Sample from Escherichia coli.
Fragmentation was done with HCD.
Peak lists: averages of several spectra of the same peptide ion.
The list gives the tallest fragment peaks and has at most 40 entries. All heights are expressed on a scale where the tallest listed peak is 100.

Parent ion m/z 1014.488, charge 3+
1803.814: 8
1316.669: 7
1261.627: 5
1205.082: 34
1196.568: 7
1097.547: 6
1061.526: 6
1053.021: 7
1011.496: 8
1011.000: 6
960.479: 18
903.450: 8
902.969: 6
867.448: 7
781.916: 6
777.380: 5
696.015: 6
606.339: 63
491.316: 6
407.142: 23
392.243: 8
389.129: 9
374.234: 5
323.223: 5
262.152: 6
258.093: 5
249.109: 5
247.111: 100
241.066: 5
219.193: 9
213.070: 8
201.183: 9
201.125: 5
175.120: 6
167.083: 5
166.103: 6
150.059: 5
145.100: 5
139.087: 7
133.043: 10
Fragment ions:
mz,ion
133.043,imm(C(cam))
150.059,y1
247.111,y2
258.093,C(cam)P internal
389.129,y3-H2O
392.243,b1
407.142,y3
491.316,b2
606.339,b3
781.916,b11^2
867.448,b14^2
902.969,b15^2
960.479,b16^2
1011.000,b17^2
1011.496,b17^2 M+1
1053.021,b18-NH3^2
1061.526,b18^2
1196.568,b21-NH3^2
1205.082,b21^2
1261.627,b22^2
Peptide: (itraq8)-SVDPSRPVQYEGGGADTTATDIIC(cam)PM [99%]
Calculated mass: 3040.4425 Da | Share of listed intensity explained: 73% | From protein: Beta-galactosidase (lacZ, P00722) | Protein positions: 478-503 | Taxon: Escherichia coli | Order not fixed by the main ion series: P4-E11, A19-D21